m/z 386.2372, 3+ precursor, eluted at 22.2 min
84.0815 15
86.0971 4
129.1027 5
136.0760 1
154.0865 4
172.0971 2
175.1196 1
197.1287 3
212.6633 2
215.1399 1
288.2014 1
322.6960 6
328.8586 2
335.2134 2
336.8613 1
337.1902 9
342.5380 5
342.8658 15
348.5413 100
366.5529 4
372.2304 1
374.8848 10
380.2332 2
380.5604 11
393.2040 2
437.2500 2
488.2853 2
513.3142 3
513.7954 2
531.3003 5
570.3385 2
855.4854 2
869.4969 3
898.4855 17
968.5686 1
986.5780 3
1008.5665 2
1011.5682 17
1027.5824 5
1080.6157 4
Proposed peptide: KLRDRAERI
P(correct): 0.90
Modifications: none
Elemental formula: C48H89N19O14
Calculated monoisotopic mass: 1155.6836 Da
Precursor error: +5.3 ppm
Share of listed intensity explained: 30%
Cleavages seen: 3 of 8
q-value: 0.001
From protein: Sorting nexin-8 (SNX8, Q9Y5X2)
Marked peaks:
84.0815 15 Imm-K-NH3
86.0971 4 Imm-L/I
129.1027 5 ?
136.0760 1 ?
154.0865 4 ?
172.0971 2 ?
175.1196 1 ?
197.1287 3 ?
212.6633 2 ?
215.1399 1 ?
288.2014 1 y(2)
322.6960 6 y(5) 2+
328.8586 2 ?
335.2134 2 b(5) 2+
336.8613 1 ?
337.1902 9 ?
342.5380 5 ?
342.8658 15 ?
348.5413 100 ?
366.5529 4 ?
372.2304 1 ?
374.8848 10 ?
380.2332 2 prec-H2O 3+
380.5604 11 prec-NH3 3+
393.2040 2 ?
437.2500 2 ?
488.2853 2 y(4)
513.3142 3 b(4)
513.7954 2 ?
531.3003 5 ?
570.3385 2 ?
855.4854 2 ?
869.4969 3 b(7)
898.4855 17 y(7)-NH3
968.5686 1 ?
986.5780 3 ?
1008.5665 2 b(8)-NH3
1011.5682 17 y(8)-NH3
1027.5824 5 ?
1080.6157 4 ?

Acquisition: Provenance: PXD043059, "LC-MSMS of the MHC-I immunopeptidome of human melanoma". Sample organism: Homo sapiens. The experiment did not involve protease digestion of the sample. Instrument = orbitrap.